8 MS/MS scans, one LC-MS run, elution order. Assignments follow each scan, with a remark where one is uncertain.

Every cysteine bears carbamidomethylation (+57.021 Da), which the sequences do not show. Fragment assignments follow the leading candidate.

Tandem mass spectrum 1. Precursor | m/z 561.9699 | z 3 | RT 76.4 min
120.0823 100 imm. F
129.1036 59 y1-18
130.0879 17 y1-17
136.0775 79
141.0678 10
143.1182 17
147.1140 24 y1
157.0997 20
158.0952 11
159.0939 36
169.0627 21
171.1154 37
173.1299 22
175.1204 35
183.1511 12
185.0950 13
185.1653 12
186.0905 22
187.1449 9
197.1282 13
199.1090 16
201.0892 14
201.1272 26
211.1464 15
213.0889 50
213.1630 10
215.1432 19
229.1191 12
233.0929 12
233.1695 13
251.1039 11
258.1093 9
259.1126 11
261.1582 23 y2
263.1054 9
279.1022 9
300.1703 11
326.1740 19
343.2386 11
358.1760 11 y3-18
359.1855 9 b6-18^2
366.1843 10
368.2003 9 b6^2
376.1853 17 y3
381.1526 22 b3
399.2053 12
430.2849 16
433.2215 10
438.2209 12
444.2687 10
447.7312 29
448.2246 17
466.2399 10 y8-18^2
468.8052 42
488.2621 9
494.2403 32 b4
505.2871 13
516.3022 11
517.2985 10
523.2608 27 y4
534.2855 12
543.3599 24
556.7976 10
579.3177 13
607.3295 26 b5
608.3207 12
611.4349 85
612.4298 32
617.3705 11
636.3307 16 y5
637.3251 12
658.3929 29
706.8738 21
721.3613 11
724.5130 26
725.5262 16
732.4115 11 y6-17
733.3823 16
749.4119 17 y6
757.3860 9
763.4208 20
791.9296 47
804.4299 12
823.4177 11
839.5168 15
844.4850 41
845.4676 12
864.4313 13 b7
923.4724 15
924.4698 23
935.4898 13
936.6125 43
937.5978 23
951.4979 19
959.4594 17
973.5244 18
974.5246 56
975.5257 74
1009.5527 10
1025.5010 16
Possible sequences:
1. DHQLIQEALIFDNK [confident, 99%]
PTMs: none; Organism: Homo sapiens; Precursor neutral mass: 1682.888 Da; Stretches of unproven order: D1-Q3

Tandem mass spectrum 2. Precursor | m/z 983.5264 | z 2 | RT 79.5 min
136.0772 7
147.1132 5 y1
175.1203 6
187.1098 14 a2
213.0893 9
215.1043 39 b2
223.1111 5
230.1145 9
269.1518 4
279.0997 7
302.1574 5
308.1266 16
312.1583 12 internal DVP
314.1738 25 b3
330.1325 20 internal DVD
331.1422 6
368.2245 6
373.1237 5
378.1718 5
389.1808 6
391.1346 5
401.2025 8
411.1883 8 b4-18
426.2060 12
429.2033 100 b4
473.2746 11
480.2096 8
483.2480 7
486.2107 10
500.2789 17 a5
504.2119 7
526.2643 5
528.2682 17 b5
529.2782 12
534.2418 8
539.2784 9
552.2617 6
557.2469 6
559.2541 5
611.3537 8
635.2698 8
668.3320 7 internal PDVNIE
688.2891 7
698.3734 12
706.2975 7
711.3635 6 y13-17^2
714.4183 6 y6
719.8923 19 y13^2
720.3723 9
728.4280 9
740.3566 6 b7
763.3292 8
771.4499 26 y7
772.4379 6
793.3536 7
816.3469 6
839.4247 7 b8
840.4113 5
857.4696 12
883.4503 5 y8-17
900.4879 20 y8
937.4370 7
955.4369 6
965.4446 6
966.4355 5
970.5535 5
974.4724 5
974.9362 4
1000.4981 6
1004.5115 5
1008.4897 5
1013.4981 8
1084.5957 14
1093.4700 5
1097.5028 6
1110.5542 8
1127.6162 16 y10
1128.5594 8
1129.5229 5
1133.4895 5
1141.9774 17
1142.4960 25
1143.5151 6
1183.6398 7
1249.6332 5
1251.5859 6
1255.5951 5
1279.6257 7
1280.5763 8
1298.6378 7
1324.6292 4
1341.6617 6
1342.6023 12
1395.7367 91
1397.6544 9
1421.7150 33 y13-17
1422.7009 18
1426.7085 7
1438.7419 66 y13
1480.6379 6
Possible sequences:
1. VDVDVPDVNIEGPDAK[Carbamyl]LK [leaning, 80%]
2. VDVDVPDVNIEGPDAKLK[Carbamyl] [doubtful, 10%]
Organism: Homo sapiens; Precursor neutral mass: 1965.038 Da

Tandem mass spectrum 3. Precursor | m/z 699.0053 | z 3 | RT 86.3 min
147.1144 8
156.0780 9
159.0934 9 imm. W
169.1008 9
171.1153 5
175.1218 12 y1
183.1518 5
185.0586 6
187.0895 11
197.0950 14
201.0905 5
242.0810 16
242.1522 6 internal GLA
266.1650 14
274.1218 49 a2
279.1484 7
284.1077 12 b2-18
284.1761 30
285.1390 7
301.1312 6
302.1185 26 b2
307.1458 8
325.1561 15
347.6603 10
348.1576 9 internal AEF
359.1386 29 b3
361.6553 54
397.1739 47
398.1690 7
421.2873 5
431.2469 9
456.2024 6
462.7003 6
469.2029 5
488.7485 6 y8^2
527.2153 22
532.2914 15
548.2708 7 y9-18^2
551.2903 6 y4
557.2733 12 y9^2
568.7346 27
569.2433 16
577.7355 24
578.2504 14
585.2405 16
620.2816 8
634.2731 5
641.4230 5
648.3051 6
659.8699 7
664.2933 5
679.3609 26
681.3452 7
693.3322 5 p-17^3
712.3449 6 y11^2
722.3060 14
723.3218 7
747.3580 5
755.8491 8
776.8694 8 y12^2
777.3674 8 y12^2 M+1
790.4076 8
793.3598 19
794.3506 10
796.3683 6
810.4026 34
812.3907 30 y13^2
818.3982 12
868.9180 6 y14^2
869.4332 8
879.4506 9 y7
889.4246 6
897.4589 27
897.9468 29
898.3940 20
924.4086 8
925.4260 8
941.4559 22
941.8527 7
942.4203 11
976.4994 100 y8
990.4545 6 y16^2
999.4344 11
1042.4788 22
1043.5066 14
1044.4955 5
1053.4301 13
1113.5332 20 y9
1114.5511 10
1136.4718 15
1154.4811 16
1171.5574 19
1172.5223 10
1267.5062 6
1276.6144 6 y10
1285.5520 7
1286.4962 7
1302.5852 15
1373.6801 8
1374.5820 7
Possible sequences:
1. DWGLAEFYHPAQEYNVR [confident, 98%]
PTMs: none; Organism: Homo sapiens; Precursor neutral mass: 2093.994 Da; Stretches of unproven order: A11-E13, Y14-V16

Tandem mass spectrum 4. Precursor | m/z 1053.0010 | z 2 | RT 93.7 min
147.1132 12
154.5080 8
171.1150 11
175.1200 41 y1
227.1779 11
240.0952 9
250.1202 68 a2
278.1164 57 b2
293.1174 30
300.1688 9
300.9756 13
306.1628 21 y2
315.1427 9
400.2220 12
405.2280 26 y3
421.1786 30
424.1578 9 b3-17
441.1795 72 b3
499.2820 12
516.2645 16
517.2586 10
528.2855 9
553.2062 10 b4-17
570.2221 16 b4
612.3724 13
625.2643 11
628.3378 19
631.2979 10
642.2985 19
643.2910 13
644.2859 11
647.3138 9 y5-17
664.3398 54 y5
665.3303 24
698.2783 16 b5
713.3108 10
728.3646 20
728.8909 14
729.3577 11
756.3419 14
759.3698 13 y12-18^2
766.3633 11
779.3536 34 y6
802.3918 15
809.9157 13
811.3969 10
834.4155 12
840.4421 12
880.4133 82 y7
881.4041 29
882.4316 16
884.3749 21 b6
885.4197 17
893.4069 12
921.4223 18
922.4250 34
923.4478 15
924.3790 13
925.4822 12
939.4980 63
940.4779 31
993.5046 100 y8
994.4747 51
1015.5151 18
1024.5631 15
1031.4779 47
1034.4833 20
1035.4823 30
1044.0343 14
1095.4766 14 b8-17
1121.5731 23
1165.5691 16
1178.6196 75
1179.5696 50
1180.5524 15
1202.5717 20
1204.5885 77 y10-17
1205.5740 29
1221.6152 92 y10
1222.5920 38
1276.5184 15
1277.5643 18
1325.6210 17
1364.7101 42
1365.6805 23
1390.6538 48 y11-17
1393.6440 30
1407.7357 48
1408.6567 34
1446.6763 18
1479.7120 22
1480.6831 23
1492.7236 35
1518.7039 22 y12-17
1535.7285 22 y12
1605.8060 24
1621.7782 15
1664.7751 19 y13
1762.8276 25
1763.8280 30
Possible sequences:
1. NYYEQWGK[Carbamyl]LTDCVVMR [fairly confident, 85%]
PTMs: carbamylation on K8; Organism: Homo sapiens; Precursor neutral mass: 2103.987 Da; Stretches of unproven order: N1-Y2, G7-K8, C12-V13

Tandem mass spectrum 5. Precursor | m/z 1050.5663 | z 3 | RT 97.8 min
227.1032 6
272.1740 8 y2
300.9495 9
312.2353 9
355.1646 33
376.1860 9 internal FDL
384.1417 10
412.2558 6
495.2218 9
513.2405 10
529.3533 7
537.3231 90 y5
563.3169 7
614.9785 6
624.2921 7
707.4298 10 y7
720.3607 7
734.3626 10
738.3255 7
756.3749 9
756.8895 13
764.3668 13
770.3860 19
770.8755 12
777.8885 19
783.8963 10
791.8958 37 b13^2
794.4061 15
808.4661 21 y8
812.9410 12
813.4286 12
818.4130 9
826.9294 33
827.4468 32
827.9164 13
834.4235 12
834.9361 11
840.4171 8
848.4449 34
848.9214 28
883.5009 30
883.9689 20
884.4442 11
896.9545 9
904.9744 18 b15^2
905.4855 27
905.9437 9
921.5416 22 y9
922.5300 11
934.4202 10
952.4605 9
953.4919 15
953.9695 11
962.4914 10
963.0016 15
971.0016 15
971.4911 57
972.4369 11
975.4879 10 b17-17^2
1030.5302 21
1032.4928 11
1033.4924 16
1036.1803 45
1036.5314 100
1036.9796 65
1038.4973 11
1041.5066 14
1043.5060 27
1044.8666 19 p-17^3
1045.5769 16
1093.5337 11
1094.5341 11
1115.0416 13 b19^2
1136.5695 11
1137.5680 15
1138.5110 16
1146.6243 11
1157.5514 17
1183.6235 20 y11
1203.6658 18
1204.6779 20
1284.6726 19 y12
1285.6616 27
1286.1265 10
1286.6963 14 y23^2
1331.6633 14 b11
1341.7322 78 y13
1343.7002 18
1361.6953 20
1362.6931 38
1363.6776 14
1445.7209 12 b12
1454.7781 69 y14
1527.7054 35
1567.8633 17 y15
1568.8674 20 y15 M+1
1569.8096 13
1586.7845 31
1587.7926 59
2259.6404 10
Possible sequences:
1. VYEGERPLTK[Carbamyl]DNHLLGTFDLTGIPPAPR [doubtful, 35%]
Precursor neutral mass: 3148.677 Da

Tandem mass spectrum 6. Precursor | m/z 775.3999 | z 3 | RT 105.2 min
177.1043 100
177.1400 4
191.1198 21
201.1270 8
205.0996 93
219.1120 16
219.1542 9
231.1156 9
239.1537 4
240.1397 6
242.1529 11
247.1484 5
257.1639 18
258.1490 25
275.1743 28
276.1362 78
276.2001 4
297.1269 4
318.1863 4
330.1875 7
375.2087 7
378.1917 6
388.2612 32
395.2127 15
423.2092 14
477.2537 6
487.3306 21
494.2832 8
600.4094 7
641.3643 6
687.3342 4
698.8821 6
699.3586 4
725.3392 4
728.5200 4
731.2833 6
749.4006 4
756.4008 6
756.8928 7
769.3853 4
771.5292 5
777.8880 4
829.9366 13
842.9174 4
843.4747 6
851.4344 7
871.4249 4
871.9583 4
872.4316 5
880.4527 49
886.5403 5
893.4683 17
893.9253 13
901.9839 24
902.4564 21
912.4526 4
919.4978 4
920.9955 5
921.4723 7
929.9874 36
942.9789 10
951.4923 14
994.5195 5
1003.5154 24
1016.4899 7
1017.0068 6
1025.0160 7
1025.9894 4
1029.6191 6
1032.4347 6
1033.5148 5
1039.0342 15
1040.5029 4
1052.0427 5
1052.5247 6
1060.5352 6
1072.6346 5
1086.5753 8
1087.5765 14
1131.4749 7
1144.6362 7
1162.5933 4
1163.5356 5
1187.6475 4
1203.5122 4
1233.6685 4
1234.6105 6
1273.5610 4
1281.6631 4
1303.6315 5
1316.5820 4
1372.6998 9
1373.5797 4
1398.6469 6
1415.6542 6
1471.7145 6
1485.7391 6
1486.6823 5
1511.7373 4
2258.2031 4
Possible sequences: no reliable match
Precursor neutral mass: 2323.178 Da

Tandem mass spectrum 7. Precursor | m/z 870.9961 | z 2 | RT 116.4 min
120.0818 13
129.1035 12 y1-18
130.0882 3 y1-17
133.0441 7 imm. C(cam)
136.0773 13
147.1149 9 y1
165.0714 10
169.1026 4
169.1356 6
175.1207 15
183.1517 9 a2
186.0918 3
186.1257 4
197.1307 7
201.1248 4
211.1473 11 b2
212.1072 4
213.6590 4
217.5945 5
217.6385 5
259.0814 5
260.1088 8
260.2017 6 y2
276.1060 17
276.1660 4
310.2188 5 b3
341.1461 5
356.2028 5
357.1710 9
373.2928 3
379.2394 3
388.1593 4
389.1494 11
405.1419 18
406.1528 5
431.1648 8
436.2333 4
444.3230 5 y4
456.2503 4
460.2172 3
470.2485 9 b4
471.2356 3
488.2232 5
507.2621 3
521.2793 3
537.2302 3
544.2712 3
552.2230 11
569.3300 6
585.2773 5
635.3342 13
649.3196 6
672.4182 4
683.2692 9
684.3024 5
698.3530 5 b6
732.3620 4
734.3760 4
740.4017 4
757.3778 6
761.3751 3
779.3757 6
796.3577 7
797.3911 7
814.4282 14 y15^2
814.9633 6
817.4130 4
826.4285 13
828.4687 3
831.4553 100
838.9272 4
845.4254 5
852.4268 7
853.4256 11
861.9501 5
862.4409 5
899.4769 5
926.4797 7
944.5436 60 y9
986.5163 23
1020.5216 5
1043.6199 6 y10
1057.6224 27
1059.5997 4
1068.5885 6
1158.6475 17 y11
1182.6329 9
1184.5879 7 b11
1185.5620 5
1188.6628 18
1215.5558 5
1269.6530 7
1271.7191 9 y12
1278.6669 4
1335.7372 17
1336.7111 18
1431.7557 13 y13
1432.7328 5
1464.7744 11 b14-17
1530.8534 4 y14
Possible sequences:
1. LPVCIDVGTDNIALLK [confident, 99%]
PTMs: only the fixed ones; Organism: Homo sapiens; Precursor neutral mass: 1739.978 Da; Stretches of unproven order: G8-N11, A13-L14

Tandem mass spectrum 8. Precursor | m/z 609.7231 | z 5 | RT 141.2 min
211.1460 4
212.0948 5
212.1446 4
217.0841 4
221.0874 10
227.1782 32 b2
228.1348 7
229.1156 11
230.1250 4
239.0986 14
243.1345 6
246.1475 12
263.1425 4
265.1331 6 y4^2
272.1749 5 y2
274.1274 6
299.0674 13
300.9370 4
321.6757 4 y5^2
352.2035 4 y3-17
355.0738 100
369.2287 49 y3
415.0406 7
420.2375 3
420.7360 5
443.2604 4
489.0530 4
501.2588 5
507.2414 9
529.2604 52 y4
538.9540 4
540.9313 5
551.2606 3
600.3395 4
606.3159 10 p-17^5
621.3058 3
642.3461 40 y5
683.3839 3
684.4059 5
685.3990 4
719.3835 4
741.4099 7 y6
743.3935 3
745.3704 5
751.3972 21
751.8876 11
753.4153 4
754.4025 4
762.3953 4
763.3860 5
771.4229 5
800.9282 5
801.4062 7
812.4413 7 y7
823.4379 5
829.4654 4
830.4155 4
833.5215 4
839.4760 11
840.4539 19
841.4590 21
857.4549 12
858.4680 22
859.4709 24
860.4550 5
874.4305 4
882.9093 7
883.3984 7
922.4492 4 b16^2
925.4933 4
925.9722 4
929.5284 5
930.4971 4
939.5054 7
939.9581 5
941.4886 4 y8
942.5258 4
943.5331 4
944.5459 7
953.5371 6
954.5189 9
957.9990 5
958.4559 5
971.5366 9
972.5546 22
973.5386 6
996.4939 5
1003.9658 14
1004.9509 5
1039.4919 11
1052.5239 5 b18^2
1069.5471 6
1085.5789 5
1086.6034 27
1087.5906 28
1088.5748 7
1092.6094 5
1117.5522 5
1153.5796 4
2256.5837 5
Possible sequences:
1. LLYGTEVHTDTNKIEEFLEAVLCPPR [fairly confident, 90%]
PTMs: only the fixed ones; Organism: Homo sapiens; Precursor neutral mass: 3043.579 Da; Stretches of unproven order: Y3-E16, F17-L18, P25-R26

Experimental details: The sample analysed here came from Homo sapiens. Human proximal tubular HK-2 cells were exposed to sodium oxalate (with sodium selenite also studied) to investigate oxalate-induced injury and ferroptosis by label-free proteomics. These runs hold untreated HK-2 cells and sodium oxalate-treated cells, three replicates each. Sample details: strain: HK-2; material: cells. The proteins underwent trypsin digestion. MS instrument: Q Exactive | fragmentation: HCD.